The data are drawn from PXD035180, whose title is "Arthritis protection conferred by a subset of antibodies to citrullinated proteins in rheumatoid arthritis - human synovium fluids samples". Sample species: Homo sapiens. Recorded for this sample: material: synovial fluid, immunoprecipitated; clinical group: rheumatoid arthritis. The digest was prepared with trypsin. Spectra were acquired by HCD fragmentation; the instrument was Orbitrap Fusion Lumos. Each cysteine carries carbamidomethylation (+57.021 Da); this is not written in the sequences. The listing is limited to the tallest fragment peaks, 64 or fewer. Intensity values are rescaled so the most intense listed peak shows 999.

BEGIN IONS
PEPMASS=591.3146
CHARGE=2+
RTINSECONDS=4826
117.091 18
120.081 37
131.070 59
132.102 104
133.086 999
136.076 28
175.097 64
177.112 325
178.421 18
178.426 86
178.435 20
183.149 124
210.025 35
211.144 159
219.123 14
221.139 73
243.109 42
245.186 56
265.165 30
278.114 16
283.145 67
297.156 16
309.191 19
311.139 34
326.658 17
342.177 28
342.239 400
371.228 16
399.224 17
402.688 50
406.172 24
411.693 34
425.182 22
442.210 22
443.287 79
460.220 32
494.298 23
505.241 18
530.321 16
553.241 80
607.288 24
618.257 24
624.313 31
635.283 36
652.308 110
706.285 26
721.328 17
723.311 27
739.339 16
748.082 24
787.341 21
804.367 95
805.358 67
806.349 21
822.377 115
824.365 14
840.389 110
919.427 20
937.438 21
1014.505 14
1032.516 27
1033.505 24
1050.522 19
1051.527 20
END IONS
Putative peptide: FYNQVSTPLL
Est. probability: 99%
Calculated monoisotopic mass: 1180.6128 Da
Explained intensity: 37%
Bonds covered: 8 of 9
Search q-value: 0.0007
Cleavage: one end was not made by the enzyme
Fragment annotation:
m/z 120.081: immonium F
m/z 132.102: y1
m/z 136.076: immonium Y
m/z 245.186: y2
m/z 283.145: a2
m/z 311.139: b2
m/z 342.177: int NQV
m/z 342.239: y3
m/z 399.224: int STPL
m/z 406.172: int YNQ
m/z 425.182: b3
m/z 443.287: y4
m/z 505.241: int YNQV
m/z 530.321: y5
m/z 553.241: b4
m/z 624.313: a5
m/z 635.283: b5-NH3
m/z 652.308: b5
m/z 721.328: b6-H2O
m/z 739.339: b6
m/z 822.377: b7-H2O
m/z 840.389: b7
m/z 919.427: b8-H2O
m/z 937.438: b8
m/z 1032.516: b9-H2O
m/z 1033.505: b9-NH3
m/z 1050.522: b9
m/z 1051.527: b9 iso1